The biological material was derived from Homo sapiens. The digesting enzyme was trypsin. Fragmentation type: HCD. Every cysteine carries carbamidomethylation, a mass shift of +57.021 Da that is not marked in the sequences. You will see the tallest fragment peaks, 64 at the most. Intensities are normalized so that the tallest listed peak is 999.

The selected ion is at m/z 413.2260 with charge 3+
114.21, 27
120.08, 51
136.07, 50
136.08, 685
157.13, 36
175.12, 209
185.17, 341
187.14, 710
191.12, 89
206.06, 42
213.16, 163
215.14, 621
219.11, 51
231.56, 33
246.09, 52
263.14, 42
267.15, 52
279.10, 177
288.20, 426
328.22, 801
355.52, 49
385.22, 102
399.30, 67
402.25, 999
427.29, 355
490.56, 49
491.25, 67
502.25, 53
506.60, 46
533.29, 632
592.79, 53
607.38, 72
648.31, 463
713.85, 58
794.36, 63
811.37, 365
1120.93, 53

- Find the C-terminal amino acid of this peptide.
  Arginine (R)

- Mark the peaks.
  402.25 y(3)+, 328.22 b(3)+, 187.14 a(2)+, 136.08 Imm-Y, 533.29 y(4)+, 215.14 b(2)+, 648.31 y(5)+, 288.20 y(2)+, 811.37 y(6)+, 427.29 b(4)+, 185.17 internal-LV-CO, 175.12 y(1)+, 279.10 internal-YD, 213.16 internal-LV, 385.22 y(3)-NH3+, 491.25 internal-LVYD, 399.30 a(4)+, 794.36 y(6)-NH3+, 246.09 internal-MN, 267.15 y(4)++

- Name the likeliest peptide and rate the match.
  #1 TLLVYDMNLR (very high, 99%)

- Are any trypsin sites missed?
  No missed cleavages.

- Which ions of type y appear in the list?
  y1, y2, y3, y4, y5 and y6.